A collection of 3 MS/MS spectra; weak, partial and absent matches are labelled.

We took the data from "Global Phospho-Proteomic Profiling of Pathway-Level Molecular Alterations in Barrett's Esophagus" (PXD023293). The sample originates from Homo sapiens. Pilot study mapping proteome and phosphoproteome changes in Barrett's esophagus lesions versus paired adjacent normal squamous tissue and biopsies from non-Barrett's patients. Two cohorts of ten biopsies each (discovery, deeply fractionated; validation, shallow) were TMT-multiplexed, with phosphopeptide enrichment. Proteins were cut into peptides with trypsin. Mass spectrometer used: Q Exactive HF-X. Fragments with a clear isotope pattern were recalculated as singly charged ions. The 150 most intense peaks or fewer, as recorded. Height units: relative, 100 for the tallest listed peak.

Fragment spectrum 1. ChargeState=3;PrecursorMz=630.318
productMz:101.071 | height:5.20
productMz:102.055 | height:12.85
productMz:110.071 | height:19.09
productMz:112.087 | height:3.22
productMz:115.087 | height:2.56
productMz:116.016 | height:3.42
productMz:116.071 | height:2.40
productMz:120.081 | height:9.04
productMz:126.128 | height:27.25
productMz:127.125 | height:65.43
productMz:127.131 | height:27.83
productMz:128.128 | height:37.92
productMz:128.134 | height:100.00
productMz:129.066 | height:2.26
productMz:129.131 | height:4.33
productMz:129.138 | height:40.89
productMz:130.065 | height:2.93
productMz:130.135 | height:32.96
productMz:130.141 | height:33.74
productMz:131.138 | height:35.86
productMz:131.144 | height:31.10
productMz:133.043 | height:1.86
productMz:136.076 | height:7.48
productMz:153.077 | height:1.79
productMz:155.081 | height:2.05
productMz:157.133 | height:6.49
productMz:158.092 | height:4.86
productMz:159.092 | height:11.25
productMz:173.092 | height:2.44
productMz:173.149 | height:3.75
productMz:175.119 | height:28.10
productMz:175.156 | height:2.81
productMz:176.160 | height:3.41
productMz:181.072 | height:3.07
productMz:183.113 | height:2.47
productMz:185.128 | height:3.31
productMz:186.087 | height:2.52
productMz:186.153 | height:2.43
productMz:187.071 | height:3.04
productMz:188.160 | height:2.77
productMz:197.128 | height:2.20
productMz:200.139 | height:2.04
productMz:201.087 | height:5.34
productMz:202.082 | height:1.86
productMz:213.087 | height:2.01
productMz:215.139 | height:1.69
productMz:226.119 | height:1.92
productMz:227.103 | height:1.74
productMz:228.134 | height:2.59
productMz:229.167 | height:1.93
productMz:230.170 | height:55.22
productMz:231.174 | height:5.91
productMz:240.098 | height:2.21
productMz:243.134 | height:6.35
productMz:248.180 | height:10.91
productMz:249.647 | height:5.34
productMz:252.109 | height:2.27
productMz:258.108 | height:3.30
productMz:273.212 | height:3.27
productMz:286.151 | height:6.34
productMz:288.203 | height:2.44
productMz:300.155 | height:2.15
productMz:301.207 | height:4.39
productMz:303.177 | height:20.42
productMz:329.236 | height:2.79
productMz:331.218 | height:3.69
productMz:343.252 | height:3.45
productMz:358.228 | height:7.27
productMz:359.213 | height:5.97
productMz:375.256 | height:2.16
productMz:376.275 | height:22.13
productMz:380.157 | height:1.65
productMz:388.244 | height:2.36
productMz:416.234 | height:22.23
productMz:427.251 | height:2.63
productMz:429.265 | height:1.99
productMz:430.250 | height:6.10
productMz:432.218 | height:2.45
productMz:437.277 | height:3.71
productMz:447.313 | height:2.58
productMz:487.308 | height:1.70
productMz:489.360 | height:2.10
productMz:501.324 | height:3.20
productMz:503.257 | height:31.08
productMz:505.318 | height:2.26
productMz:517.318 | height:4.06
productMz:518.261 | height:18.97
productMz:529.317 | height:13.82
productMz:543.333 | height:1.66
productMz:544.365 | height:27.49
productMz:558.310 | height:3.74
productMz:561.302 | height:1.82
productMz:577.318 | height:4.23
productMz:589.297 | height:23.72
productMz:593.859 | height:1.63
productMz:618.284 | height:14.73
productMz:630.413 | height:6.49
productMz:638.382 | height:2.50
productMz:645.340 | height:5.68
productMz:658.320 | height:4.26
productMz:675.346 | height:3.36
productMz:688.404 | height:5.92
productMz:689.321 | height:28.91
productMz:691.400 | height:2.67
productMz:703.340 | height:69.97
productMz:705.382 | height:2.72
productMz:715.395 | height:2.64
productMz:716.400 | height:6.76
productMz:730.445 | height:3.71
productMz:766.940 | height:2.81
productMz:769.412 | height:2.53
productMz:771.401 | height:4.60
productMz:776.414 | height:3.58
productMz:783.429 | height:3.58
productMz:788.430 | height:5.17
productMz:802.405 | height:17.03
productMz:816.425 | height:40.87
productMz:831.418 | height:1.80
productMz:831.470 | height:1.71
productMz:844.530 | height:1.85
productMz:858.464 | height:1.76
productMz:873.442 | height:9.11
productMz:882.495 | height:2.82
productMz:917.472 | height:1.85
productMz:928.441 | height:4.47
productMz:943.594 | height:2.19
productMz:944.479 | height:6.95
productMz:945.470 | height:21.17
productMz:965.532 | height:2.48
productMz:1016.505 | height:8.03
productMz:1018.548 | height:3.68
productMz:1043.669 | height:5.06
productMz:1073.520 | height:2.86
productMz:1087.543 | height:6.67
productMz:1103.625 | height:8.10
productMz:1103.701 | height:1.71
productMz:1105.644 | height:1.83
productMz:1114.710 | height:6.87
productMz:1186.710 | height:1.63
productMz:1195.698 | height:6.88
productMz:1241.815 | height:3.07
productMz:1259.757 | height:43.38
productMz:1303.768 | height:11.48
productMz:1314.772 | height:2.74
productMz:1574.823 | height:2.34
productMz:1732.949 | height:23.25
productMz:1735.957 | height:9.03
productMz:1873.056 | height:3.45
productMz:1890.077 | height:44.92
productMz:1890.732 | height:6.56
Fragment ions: immonium Q (101.071), immonium E (102.055), immonium R-NH3 (112.087), reporter ion (126.128), reporter ion (127.125), reporter ion (127.131), reporter ion (128.128), reporter ion (128.134), reporter ion (129.131), reporter ion (129.138), reporter ion (130.135), reporter ion (130.141), reporter ion (131.138), reporter ion (131.144), immonium C(cam) (133.043), y1-NH3 (158.092), y1 (175.119), intact tag (230.170), intact tag M+1 (231.174), internal-ADA (258.108), y2-NH3 (286.151), internal-IAD (300.155), y2 (303.177), b1 (358.228), y3 (432.218), y4 (503.257), b2 (518.261), a3 (561.302), b3 (589.297), y5 (618.284), a4 (675.346), y6 (689.321), b4 (703.340), a5 (788.430), y7 (802.405), b5 (816.425), y8 (873.442), a6 (917.472), b6-NH3 (928.441), y9 (944.479), b6 (945.470), b7 (1016.505), y10 (1073.520), b8 (1087.543)
Rank 1: [+229.1629]-QC[+57.0215]ANLQ[+0.9840]AAIADAEQR
How sure: 0.98
Matched intensity: 61%; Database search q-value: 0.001; Observed mass: 1887.932 Da

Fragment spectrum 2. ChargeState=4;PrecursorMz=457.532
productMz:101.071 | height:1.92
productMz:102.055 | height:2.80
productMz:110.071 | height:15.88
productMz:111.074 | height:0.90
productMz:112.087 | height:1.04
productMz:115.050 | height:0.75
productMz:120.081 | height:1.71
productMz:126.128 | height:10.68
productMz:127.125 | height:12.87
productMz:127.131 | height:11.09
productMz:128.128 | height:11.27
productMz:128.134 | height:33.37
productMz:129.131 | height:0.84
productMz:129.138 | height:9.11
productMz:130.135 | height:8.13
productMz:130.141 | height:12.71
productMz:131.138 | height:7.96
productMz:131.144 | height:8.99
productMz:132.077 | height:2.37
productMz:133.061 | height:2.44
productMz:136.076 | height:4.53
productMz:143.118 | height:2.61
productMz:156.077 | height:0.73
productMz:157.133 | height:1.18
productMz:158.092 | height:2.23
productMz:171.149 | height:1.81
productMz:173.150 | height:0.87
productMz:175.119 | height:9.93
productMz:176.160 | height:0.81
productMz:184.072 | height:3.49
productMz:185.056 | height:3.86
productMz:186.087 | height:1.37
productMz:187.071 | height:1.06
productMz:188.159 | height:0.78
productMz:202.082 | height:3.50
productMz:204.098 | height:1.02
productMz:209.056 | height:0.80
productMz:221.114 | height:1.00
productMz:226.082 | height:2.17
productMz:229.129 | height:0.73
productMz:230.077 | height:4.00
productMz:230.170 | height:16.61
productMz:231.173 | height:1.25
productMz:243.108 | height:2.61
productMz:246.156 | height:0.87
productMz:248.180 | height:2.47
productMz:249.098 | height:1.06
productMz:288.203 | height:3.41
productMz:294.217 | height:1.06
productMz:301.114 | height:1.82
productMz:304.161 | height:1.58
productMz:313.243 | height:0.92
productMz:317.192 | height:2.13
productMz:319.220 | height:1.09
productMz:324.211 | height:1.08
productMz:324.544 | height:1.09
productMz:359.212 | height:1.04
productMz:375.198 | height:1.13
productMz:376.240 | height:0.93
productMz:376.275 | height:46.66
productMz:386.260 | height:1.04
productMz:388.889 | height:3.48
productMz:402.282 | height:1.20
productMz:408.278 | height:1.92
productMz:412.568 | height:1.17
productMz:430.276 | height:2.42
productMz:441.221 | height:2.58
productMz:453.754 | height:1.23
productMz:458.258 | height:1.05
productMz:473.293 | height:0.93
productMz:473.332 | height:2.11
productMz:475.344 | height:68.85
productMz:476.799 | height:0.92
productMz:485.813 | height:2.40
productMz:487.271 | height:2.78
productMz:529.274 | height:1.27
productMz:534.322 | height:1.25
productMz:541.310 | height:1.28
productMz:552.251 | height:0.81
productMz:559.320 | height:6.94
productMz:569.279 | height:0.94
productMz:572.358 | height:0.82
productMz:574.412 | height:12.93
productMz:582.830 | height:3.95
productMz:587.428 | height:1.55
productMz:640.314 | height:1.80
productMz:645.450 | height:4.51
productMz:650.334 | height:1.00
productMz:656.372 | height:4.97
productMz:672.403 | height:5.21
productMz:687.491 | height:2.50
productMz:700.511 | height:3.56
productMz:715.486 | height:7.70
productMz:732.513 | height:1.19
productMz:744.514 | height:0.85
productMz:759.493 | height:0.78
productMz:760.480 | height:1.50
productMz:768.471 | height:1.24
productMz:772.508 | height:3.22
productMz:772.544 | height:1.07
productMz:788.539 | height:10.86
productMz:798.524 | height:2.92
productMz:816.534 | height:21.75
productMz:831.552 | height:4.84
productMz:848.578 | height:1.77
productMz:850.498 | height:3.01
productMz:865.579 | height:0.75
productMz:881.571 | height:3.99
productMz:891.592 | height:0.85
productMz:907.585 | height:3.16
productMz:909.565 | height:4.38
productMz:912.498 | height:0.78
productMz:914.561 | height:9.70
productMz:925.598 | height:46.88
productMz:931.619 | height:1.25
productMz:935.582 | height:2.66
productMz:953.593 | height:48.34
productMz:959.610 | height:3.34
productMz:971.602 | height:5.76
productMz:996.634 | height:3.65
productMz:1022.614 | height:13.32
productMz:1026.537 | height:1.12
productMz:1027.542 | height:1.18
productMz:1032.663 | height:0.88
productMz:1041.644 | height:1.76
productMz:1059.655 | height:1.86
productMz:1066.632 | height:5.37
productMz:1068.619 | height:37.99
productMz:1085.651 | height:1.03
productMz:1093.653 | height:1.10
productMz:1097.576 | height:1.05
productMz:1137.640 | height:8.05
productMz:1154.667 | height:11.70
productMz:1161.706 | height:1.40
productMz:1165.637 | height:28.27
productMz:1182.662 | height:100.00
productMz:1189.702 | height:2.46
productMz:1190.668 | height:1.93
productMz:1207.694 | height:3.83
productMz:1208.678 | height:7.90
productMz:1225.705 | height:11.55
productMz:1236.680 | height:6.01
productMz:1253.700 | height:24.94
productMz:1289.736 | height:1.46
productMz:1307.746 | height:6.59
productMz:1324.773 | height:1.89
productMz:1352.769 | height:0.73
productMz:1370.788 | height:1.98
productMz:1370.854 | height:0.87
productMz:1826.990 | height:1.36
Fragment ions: immonium Q (101.071), immonium H (110.071), immonium H M+1 (111.074), reporter ion (126.128), reporter ion (127.125), reporter ion (127.131), reporter ion (128.128), reporter ion (128.134), reporter ion (129.131), reporter ion (129.138), reporter ion (130.135), reporter ion (130.141), reporter ion (131.138), reporter ion (131.144), internal-N[+0.9840]A (187.071), internal-NN[+0.9840]-CO (202.082), internal-NN[+0.9840] (230.077), intact tag (230.170), intact tag M+1 (231.173), b1(2+) (294.217), internal-NN[+0.9840]A (301.114), y1 (376.275), y2 (475.344), b5(2+) (534.322), y3 (574.412), b6-H2O(2+) (582.830), b1 (587.428), y4 (645.450), a2 (687.491), b2 (715.486), y5 (760.480), a3 (788.539), b3-H2O (798.524), b3 (816.534), a4 (925.598), b4-H2O (935.582), b4 (953.593), a6 (1154.667), b6-NH3 (1165.637), b6 (1182.662), a7 (1225.705), b7-NH3 (1236.680), b7 (1253.700), a8 (1324.773), b8 (1352.769)
Rank 1: [+229.1629]-K[+229.1629]QTHNN[+0.9840]AVVK[+229.1629]
How sure: 0.98
Matched intensity: 69%; Protein's organism: Homo sapiens; Observed mass: 1826.099 Da

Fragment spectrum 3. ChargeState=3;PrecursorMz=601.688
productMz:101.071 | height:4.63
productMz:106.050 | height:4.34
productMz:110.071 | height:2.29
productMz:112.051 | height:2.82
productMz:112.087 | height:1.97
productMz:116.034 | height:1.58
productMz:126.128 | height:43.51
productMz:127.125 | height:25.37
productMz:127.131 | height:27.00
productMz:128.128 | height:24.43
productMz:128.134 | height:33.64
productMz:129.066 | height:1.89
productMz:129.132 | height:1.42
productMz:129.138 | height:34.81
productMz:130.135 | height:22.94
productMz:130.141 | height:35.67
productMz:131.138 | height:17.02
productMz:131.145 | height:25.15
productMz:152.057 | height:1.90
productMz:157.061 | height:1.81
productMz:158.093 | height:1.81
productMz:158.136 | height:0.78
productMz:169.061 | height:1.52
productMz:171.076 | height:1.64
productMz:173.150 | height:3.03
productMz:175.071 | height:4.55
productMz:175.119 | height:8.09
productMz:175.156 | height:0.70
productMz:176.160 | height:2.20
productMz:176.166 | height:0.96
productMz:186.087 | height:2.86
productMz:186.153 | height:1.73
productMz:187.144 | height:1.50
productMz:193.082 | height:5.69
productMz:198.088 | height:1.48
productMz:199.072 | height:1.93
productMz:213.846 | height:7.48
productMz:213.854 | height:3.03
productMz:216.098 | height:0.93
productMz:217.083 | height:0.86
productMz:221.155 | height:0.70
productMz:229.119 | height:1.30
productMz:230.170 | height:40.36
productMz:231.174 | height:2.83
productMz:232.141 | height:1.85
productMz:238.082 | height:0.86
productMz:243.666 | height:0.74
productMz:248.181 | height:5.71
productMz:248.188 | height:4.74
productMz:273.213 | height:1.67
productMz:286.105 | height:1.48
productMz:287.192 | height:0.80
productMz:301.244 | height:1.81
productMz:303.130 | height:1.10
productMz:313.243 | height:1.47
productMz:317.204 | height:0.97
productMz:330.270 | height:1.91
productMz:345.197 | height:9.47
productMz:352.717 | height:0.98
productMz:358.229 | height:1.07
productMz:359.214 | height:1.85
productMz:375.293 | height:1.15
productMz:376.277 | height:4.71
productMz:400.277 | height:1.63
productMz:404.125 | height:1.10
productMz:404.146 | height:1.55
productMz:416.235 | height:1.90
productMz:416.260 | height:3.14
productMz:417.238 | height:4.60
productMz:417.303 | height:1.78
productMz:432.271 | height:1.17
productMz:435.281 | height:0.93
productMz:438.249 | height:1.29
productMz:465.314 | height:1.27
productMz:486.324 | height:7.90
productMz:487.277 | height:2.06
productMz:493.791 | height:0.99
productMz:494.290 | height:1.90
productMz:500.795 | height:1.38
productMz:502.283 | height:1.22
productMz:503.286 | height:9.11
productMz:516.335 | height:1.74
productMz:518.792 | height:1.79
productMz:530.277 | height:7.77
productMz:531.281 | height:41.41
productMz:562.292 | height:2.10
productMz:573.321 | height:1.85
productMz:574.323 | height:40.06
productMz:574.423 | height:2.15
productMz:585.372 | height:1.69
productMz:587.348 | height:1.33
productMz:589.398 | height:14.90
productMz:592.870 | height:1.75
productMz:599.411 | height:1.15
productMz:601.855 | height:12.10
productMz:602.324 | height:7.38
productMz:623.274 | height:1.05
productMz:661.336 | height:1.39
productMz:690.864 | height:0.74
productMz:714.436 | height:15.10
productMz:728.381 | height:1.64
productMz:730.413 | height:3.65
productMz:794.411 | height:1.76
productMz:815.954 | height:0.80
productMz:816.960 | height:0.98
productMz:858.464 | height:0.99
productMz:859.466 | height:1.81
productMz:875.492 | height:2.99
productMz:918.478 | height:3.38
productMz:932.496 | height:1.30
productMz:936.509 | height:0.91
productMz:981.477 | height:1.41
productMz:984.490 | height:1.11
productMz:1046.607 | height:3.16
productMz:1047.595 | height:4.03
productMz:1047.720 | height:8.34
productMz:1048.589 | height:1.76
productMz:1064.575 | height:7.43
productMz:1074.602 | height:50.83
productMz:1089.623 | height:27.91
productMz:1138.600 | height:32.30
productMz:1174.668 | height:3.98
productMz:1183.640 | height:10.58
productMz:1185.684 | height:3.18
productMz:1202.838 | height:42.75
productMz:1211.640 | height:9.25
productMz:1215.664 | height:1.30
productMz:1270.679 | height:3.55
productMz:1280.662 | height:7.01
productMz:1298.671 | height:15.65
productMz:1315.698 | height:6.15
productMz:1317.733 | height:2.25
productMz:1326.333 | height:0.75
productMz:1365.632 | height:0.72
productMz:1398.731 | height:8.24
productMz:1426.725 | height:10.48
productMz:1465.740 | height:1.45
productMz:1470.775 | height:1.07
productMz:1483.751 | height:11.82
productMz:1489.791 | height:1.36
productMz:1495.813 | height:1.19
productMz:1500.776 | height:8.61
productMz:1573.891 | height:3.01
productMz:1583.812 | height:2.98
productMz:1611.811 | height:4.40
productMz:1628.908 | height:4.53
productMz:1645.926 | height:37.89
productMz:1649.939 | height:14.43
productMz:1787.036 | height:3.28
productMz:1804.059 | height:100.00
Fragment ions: immonium Q (101.071), immonium R-NH3 (112.087), reporter ion (126.128), reporter ion (127.125), reporter ion (127.131), reporter ion (128.128), reporter ion (128.134), reporter ion (129.132), reporter ion (129.138), reporter ion (130.135), reporter ion (130.141), reporter ion (131.138), reporter ion (131.145), y1-NH3 (158.093), y1 (175.119), intact tag (230.170), intact tag M+1 (231.174), y2 (232.141), b2(2+) (243.666), a1 (330.270), y4(2+) (352.717), y6(2+) (438.249), b2 (486.324), y3 (589.398), b3 (599.411), b4 (714.436), y6-NH3 (858.464), y6 (875.492), y8 (1089.623), y10 (1317.733)
Rank 1: K[+229.1629]QLDTLGNDK[+229.1629]GR
How sure: 0.65
Not ruled out: anything else 0.35
Observed mass: 1802.042 Da